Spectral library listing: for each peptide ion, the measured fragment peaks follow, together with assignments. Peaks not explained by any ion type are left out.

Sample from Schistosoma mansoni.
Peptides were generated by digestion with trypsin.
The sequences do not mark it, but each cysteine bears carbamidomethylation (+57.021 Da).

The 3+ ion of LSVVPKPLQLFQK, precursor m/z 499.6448
(120.081 116) (F immonium)
(129.102 647) (y1-H2O)
(130.086 55) (y1-NH3)
(147.112 56) (y1)
(159.113 94) (int SV-CO)
(169.133 23) (int VP-CO)
(171.149 96) (int VV-CO)
(173.128 142) (a2)
(183.113 14) (b2-H2O)
(183.149 62) (int PL-CO)
(187.108 100) (int SV)
(197.128 13) (int VP)
(199.144 15) (int VV)
(201.123 96) (b2)
(211.144 14) (int PL)
(226.155 228) (int PK)
(258.145 49) (y2-NH3)
(282.181 93) (b3-H2O)
(325.223 14) (int VPK)
(339.202 92) (int PLQ)
(422.239 67) (y3)
(452.287 76) (int PLQL)
(535.323 34) (y4)
(564.352 16) (int PKPLQ)
(599.357 56) (int PLQLF)
(646.361 20) (y5-NH3)
(663.380 35) (y5)
(677.435 36) (int PKPLQL)
(776.465 24) (y6)
(873.519 1000) (y7)
(1001.612 58) (y8)
(1098.669 320) (y9)
How sure: 99%

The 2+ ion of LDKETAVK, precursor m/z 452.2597
(72.081 268) (V immonium)
(74.061 123) (T immonium)
(84.045 41) (E-H2O immonium)
(84.081 694) (K-NH3 immonium)
(86.097 1000) (L/I immonium)
(88.039 95) (D immonium)
(101.107 37) (K immonium)
(129.102 859) (y1-H2O)
(130.086 373) (y1-NH3)
(147.113 410) (y1)
(201.123 97) (a2)
(229.118 54) (b2)
(246.181 68) (y2)
(284.123 40) (int ETA-H2O)
(302.133 55) (int ETA)
(317.216 39) (y3)
(418.265 91) (y4)
(430.231 34) (int KETA)
(529.297 84) (y5-H2O)
(547.308 111) (y5)
(658.375 64) (y6-NH3)
(675.400 155) (y6)
(790.426 181) (y7)
How sure: 99%